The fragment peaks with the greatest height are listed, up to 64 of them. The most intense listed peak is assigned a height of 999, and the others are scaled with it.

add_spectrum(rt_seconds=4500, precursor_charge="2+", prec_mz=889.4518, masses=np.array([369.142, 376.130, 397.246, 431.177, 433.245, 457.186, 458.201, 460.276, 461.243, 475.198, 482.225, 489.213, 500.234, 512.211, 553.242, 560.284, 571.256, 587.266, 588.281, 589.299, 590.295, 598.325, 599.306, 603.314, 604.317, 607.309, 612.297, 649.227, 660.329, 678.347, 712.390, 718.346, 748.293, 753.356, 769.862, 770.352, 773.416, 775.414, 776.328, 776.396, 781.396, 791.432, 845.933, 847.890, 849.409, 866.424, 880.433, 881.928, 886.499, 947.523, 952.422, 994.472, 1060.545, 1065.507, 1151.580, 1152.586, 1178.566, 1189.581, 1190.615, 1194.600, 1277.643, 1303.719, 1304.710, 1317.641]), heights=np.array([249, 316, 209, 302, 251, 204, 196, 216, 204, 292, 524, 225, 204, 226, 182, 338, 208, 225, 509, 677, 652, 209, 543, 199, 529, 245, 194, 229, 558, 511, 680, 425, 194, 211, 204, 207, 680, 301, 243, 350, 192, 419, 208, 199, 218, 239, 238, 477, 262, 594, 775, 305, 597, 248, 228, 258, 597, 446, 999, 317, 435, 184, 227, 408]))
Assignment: SPLYQEC[Propionamide]ILAEVEGR
Match confidence: 99%
Other possibilities: none
PTMs: propionamide on C7; Chemical formula: C77H124N20O26S; Mass error: +9.8 ppm; Cleavages seen: 8 of 14; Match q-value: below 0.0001; Protein: Regulator of G-protein signaling 12 (RGS12, O14924); Neutral mass: 1776.889 Da
Peak identities: 773.416: y7; 589.299: b5; 1060.545: y9; 660.329: y6; 1189.581: b10; 718.346: b6; 1317.641: y11; 886.499: y8; 433.245: a4; 880.433: precursor-18(2+); 845.933: y14(2+); 461.243: b4
Likely co-fragmented peptide: SDPSIVLLLQC[Propionamide]DM[Oxidation]QK [z=2] - 500.234: b5; 599.306: b6; 712.390: b7; 952.422: y7; 1065.507: y8

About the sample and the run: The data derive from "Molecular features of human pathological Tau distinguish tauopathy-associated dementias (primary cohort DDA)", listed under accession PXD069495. Sample organism: Homo sapiens. Proteins were digested with trypsin. Recorded on timsTOF Pro.